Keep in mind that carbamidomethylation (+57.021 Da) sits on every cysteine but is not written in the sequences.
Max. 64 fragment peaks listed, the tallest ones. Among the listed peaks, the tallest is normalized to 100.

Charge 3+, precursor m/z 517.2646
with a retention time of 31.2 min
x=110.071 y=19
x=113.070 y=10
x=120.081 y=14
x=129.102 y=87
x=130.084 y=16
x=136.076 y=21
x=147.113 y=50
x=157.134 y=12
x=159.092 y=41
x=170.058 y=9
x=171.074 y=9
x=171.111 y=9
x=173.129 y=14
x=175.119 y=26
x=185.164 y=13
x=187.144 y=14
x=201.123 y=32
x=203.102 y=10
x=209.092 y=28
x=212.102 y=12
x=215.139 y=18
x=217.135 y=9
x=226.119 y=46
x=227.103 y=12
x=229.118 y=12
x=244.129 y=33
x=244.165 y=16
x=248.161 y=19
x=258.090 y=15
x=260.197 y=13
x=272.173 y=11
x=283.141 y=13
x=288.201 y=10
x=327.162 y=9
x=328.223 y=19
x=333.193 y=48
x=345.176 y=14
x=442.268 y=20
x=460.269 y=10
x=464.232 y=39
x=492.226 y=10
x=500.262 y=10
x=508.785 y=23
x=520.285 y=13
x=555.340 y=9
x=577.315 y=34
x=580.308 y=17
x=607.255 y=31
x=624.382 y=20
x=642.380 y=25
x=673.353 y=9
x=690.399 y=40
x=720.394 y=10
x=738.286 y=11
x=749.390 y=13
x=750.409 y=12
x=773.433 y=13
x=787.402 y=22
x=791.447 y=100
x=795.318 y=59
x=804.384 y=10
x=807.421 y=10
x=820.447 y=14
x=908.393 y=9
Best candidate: KLAEISLGMDDETK (high, 99%)
Molecular formula: C65H112N16O25S
Matched intensity: 27%
Cleavages seen: 9 of 13
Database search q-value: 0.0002
Protein: Desmoglein 3 (DSG3, E1BM91)
Protein positions: 842-855
Protein's organism: Bos taurus
Precursor neutral mass: 1548.772 Da
Fragment matches:
  147.113 y1
  248.161 y2
  492.226 y4
  607.255 y5
  738.286 y6
  795.318 y7
  908.393 y8
  442.268 b4
  555.340 b5
  642.380 b6
  129.102 y1-H2O
  130.084 y1-NH3
  624.382 b6-H2O
Likely also present: DKTIIMWK [z=2] - b2 244.129, y2 333.193, b3 345.176, y3 464.232, y4 577.315, y5 690.399, y6 791.447

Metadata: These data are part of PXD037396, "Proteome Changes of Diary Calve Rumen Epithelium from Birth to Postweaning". The sample was sourced from Bos taurus. Recorded for this sample: strain: Holstein; material: rumen epithelium. Protein cleavage by trypsin. Mass spectrometer: Q Exactive HF. Fragmentation method: HCD.